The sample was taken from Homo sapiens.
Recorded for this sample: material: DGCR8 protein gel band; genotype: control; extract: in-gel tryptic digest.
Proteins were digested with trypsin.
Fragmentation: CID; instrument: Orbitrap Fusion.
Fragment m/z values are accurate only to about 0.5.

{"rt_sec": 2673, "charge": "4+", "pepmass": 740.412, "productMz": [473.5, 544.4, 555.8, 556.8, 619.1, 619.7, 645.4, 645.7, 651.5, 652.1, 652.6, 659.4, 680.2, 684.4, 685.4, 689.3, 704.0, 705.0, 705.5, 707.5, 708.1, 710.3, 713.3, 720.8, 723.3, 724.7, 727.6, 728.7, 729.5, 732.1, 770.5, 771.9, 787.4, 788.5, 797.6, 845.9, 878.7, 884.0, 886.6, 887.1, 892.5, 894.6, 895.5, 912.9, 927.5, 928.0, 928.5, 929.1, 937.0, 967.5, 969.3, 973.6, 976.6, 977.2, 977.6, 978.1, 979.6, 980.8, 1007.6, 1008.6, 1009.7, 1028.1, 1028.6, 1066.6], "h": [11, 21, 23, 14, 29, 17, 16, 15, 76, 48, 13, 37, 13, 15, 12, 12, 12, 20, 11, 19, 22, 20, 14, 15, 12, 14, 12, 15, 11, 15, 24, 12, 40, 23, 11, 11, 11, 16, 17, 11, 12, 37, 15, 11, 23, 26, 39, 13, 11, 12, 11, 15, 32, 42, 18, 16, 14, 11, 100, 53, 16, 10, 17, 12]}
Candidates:
- (-17.03)-QAESERPILPANQKLITLSVQDAPTKK (0.99)
PTMs: cyclisation to pyroglutamate on the N-terminus
Formula: C130H220N36O42
Calculated monoisotopic mass: 2957.6186 Da
Intensity explained: 34%
Bonds covered: 9 of 26
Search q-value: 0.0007
Protein: Microprocessor complex subunit DGCR8 (DGCR8, Q8WYQ5)
Residues: 475-501
Species: Homo sapiens
Order taken from the database: Q1-R6, P7-I8, P10-K14, L15-L18, A23-K27
Marked peaks:
| m/z | ion |
|---|---|
| 1007.6 | b9+ |
| 1008.6 | b9+ 13C |
| 787.4 | y7+ |
| 894.6 | b8+ |
| 659.4 | y6+ |
| 976.6 | y18++ |
| 770.5 | y7-NH3+ |
| 788.5 | y7+ 13C |
| 544.4 | y5+ |
| 707.5 | y13++ |
| 886.6 | y8+ |
| 895.5 | b8+ 13C |
| 973.6 | y9+ |
| 684.4 | b6+ |